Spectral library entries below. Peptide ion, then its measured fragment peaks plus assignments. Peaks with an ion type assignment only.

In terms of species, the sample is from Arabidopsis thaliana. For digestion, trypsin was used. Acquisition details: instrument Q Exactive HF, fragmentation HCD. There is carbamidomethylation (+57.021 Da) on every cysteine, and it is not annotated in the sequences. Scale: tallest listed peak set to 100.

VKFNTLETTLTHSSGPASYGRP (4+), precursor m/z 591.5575
187.144	13 "int TL-CO";
203.103	12 "int TT";
215.139	14 "int TL";
228.171	14 "b2";
239.114	11 "int TH";
329.193	67 "y3";
417.237	13 "int TTLT";
492.257	63 "y4";
558.266	22 "y11++";
572.319	17 "b5-H2O";
574.321	40 "b10++";
579.289	100 "y5";
650.326	46 "y6";
665.334	14 "y13++";
703.419	11 "b6";
715.852	12 "y14++";
747.376	13 "y7";
766.377	25 "y15++";
799.912	37 "b15-H2O++";
804.396	20 "y8";
808.918	41 "b15++";
821.894	15 "y16-H2O++";
830.899	14 "y16++";
891.430	27 "y9";
978.465	40 "y10";
1115.521	17 "y11";
1216.574	12 "y12"
Probability correct: 99%

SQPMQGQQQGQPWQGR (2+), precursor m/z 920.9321
175.119	8 "y1";
201.106	9 "int PM-CO";
216.098	18 "b2";
229.101	10 "int PM";
232.140	23 "y2";
313.151	5 "b3";
314.146	5 "int QGQ";
357.159	25 "int QPM";
360.199	14 "y3";
542.238	8 "int PMQGQ";
546.279	5 "y4";
626.305	6 "y5-NH3";
643.331	100 "y5";
670.298	8 "int PMQGQQ";
699.340	5 "y12++";
771.390	7 "y6";
804.871	19 "y14-NH3++";
813.384	58 "y14++";
828.411	35 "y7";
939.445	5 "y8-NH3";
956.469	22 "y8";
1067.495	6 "y9-NH3";
1084.529	22 "y9";
1212.589	9 "y10";
1252.585	5 "y11-NH3";
1269.608	49 "y11";
1380.641	7 "y12-NH3";
1397.668	22 "y12";
1528.709	8 "y13";
1625.762	30 "y14"
Probability correct: 99%

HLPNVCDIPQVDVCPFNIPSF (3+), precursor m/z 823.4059
157.098	18 "int PS-CO";
166.087	7 "y1";
185.092	44 "int PS";
217.134	9 "int PF-CO";
223.156	11 "a2";
226.119	26 "int PQ";
245.129	9 "int PF";
251.151	18 "b2";
253.119	25 "y2";
311.171	6 "int PNV";
325.188	9 "int LPN";
350.172	100 "y3";
359.172	36 "int PFN";
405.160	6 "int CPF";
440.214	30 "int PQVD";
472.257	17 "int PFNI";
519.201	14 "int CPFN";
539.283	7 "int PQVDV";
561.316	11 "b5";
586.227	17 "int PNVCD";
699.314	24 "int PNVCDI";
836.372	40 "b7";
921.464	14 "a8";
949.457	79 "b8";
1174.570	9 "b10";
1273.634	8 "b11";
1388.664	9 "b12";
1487.730	10 "b13";
1647.762	12 "b14"
Probability correct: 90%